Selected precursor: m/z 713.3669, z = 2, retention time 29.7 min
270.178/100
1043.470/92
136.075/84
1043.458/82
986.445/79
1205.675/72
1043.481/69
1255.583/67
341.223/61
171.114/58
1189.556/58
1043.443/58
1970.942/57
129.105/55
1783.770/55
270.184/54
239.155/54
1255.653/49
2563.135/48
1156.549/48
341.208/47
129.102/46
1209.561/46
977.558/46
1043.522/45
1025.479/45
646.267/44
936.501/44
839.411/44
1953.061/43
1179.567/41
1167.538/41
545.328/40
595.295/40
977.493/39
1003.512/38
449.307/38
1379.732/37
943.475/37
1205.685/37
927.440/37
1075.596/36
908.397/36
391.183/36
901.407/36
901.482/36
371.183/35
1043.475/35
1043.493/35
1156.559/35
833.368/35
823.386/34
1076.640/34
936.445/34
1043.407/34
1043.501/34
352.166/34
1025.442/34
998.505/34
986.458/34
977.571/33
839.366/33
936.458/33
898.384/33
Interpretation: VAVIGFFKDVESD (99%)
Modifications: none; Molecular formula: C66H100N14O21; Calculated mass: 1424.7187 Da; Intensity explained: 23%; Backbone bonds with an ion: 8 of 12; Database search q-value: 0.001; Protein: Protein disulfide-isomerase (P4HB, P07237); Taxon: Homo sapiens; Precursor neutral mass: 1424.719 Da; Order taken from the database: V1-A2, F7-D9, S12-D13
Identified fragments:
171.114: b(2)
270.184: b(3)
341.223: internal AVIG
352.166: internal GFF
839.366: y(7)
977.558: b(9)
986.445: y(8)
1025.442: y(9)-H2O
1043.470: y(9)
1076.640: b(10)
1156.549: y(10)
1205.675: b(11)
1255.653: y(11)

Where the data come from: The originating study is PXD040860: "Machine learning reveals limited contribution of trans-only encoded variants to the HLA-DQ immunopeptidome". Sample organism: Homo sapiens. Sample details: run type: fraction series; strain: IHW09004; material: HLA-homozygous B lymphoblastoid cells; medium: RPMI with 15% fetal bovine serum and sodium pyruvate; extract: HLA-DQ-bound peptides (SPVL3 antibody affinity eluate); fraction: RP-HPLC fraction 24. A protease was not used on the sample before the peptides were measured. Which instrument? TripleTOF 5600.